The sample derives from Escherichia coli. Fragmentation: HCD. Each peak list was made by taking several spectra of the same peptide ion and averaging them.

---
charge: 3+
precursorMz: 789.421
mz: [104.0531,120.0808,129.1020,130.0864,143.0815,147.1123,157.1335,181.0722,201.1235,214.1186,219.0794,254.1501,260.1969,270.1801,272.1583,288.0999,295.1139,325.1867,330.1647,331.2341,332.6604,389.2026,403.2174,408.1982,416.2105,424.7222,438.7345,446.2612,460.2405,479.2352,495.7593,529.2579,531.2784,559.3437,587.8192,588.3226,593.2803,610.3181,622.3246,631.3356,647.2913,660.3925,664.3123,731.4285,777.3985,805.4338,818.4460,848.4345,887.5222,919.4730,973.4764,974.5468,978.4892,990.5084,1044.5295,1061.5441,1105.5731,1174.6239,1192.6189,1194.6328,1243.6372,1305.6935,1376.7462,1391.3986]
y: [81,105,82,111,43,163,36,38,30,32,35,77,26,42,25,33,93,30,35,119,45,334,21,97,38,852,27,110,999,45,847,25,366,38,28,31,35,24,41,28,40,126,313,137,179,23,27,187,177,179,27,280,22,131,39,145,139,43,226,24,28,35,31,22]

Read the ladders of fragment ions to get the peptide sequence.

The precursor ion (m/z 789.421, charge 3+) has a neutral mass of 2365.241 Da.

y ladder, read from the C-terminal end, beginning with water plus a proton (19.018):
y1 147.1123: +128.0945 = K
y2 260.1969: +113.0846 = L/I
y3 331.2341: +71.0372 = A
y4 446.2612: +115.0271 = D
y5 559.3437: +113.0825 = L/I
y6 660.3925: +101.0488 = T
y7 731.4285: +71.0360 = A
y 887.5222: +156.0937 = a gap (could be R, or G + V, in either order)
y 974.5468: +87.0246 = S
y 1192.6189: +218.0721 = a gap (could be A + M(+15.99), or M + S, in either order)
y 1305.6935: +113.0746 = L/I
y 1376.7462: +71.0527 = A
From the final y ion to the full peptide (MH+): 989.50 = an open gap

b ions read from the N-terminal end; the starting point is a proton (1.007):
b1 181.0722: +180.0649 = H with the terminal +43.01
b2 295.1139: +114.0417 = N
b3 408.1982: +113.0843 = L/I
b4 479.2352: +71.0370 = A
b5 593.2803: +114.0451 = N
b6 664.3123: +71.0320 = A
b7 777.3985: +113.0862 = L/I
b8 848.4345: +71.0360 = A
b9 919.4730: +71.0385 = A
b10 990.5084: +71.0354 = A
b11 1061.5441: +71.0357 = A
b12 1174.6239: +113.0798 = L/I

So far the sequence reads (carb)-HNLANALAAAAL<gap 218.0721>S<gap 156.0937>ATLDALK, with masses in place of the unread parts. Any L could be I.

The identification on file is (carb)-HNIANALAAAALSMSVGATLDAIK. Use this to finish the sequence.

218.0721 Da is SM, whose residues add up to 218.073.
156.0937 Da is VG, whose residues add up to 156.090.
Calculated mass 2365.242 Da; observed 2365.241 Da.

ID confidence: near certain
Peaks accounted for: 104.0531 -> immonium M | 129.1020 -> y(1)-H2O | 130.0864 -> y(1)-NH3 | 143.0815 -> int AA | 147.1123 -> y(1) | 181.0722 -> b(1) | 201.1235 -> int LS | 214.1186 -> int AAA | 219.0794 -> int SM | 254.1501 -> int ALS-H2O | 260.1969 -> y(2) | 272.1583 -> int ALS | 295.1139 -> b(2) | 330.1647 -> int TLD | 331.2341 -> y(3) | 332.6604 -> b(6)(2+) | 389.2026 -> b(7)(2+) | 408.1982 -> b(3) | 416.2105 -> b(8)-NH3(2+) | 424.7222 -> b(8)(2+) | 446.2612 -> y(4) | 460.2405 -> b(9)(2+) | 479.2352 -> b(4) | 495.7593 -> b(10)(2+) | 531.2784 -> b(11)(2+) | 559.3437 -> y(5) | 587.8192 -> b(12)(2+) | 588.3226 -> b(12)(2+)+i | 593.2803 -> b(5) | 622.3246 -> b(13)-H2O(2+) | 631.3356 -> b(13)(2+) | 647.2913 -> b(6)-NH3 | 660.3925 -> y(6) | 664.3123 -> b(6) | 731.4285 -> y(7) | 777.3985 -> b(7) | 848.4345 -> b(8) | 887.5222 -> y(9) | 919.4730 -> b(9) | 973.4764 -> b(10)-NH3 | 974.5468 -> y(10) | 990.5084 -> b(10) | 1044.5295 -> b(11)-NH3 | 1061.5441 -> b(11) | 1174.6239 -> b(12) | 1192.6189 -> y(12) | 1243.6372 -> b(13)-H2O | 1305.6935 -> y(13) | 1376.7462 -> y(14)